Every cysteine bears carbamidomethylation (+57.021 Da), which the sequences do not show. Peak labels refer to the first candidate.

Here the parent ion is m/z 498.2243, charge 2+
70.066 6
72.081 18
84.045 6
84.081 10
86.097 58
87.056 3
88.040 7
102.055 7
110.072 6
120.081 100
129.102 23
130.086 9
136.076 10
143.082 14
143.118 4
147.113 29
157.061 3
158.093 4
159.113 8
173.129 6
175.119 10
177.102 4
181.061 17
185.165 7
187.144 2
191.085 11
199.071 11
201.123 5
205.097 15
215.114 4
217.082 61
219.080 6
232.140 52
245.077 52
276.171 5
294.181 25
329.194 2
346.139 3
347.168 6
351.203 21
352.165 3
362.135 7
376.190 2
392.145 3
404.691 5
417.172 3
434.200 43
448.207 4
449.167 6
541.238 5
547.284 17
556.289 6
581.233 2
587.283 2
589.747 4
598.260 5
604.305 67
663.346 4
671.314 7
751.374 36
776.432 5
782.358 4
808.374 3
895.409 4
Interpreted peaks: immonium F 120.081; y_6 604.305; a_2 217.082; immonium L/I 86.097; b_2 245.077; y_2 232.140; y_4 434.200; y_7 751.374; y_5 547.284; int(FG) 205.097; y_1 175.119; immonium E 102.055; a_1 88.040; b_4 449.167; y_3 347.168; immonium E-18 84.045; y_1-17 158.093; int(FG-28) 177.102; y_2-17 215.114; y_4-17 417.172; b_3 392.145; y_6-17 587.283; y_7^2+ 376.190
Top candidate: DEFGISDGR (high, 99%)
PTMs: none
Monoisotopic mass: 994.4356 Da
Measured neutral mass: 994.434 Da
Residues the ladder does not order: D1-E2
Further peaks fit a co-eluting peptide: LSVNGESHDAYFR (3+, m/z 498.90): b_2 201.123; y_4 556.289; y_5 671.314; y_6 808.374; y_7 895.409

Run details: The sample was prepared from Segatella baroniae B14. Conditions of this sample: strain: B14; material: cells; medium: M2-B. Enzyme: trypsin. Measured on Q Exactive HF (HCD).